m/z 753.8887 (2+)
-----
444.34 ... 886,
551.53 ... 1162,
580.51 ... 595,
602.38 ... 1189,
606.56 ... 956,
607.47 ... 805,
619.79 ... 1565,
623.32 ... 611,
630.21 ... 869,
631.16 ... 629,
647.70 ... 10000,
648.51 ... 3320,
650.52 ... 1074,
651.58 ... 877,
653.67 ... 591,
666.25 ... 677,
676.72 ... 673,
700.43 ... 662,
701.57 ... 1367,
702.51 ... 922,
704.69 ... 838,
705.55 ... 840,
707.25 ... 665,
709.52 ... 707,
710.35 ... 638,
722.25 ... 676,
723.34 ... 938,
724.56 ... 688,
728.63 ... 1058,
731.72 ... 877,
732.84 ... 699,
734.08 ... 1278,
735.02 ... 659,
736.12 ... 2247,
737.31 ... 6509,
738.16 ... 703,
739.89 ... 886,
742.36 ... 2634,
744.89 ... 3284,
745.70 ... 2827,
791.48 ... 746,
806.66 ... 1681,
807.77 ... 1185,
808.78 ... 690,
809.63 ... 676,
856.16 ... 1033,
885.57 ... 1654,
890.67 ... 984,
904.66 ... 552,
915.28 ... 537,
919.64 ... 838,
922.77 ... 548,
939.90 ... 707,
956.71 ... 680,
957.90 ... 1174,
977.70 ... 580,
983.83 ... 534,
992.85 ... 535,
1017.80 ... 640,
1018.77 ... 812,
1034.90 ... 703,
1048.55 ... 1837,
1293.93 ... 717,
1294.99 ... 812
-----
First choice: VNPYNLGVVDNFR
P(correct): 70%
Peak annotations: y4 551.53; y11(2+) 647.70; y5 650.52; b6 701.57; y12(2+) 704.69; p-18(2+) 744.89; y7 806.66; y8 919.64; b9 956.71; y11 1293.93

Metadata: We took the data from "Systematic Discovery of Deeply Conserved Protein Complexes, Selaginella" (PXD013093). Origin (species): Selaginella moellendorffii. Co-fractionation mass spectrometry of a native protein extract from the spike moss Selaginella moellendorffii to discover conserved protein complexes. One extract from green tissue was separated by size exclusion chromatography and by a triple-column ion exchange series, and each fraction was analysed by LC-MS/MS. Conditions of this sample: run type: fraction series; material: green tissue; extract: native protein extract, size exclusion chromatography; fraction: SEC fraction 05. enzyme=trypsin. Instrument = Orbitrap Fusion Lumos. Low-resolution MS/MS; allow 0.5 m/z on fragment masses.